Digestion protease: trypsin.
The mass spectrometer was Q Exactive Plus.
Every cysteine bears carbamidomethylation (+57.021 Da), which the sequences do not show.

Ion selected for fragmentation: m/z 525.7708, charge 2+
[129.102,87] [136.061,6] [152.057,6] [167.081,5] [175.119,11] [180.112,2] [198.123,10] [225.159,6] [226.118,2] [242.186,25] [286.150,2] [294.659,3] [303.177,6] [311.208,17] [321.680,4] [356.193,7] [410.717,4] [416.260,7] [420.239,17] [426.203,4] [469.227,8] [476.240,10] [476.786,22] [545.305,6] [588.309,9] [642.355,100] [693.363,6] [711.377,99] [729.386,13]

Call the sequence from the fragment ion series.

For the precursor at m/z 525.7708 in charge state 2+, the neutral mass is 1049.527 Da.

From the C-terminus, the y series, with water plus one proton (19.018) as its origin:
y1 175.119: +156.101 = R
y2 303.177: +128.058 = Q
y3 416.260: +113.083 = L/I
y4 545.305: +129.045 = E
y5 642.355: +97.050 = P
Whole peptide (MH+) minus the last y ion: 408.18 = an unread stretch

Putting the steps together: (408.18 Da)PELQR. This is not a full sequence. Any L could be I.

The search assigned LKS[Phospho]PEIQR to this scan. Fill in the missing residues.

408.18 = LKS[Phospho] (calculated 408.177)
Total: 1049.527 Da calculated, 1049.527 Da from the precursor.

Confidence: confident, 99%
Marked peaks: 642.36: y5+, 711.38: y6-H3PO4+, 242.19: b2+, 476.79: p-H3PO4++, 311.21: b3-H3PO4+, 420.24: y7-H3PO4++, 175.12: y1+, 469.23: y7++, 416.26: y3+, 356.19: y6-H3PO4++, 545.31: y4+, 225.16: b2-NH3+, 303.18: y2+, 321.68: y5++, 286.15: y2-NH3+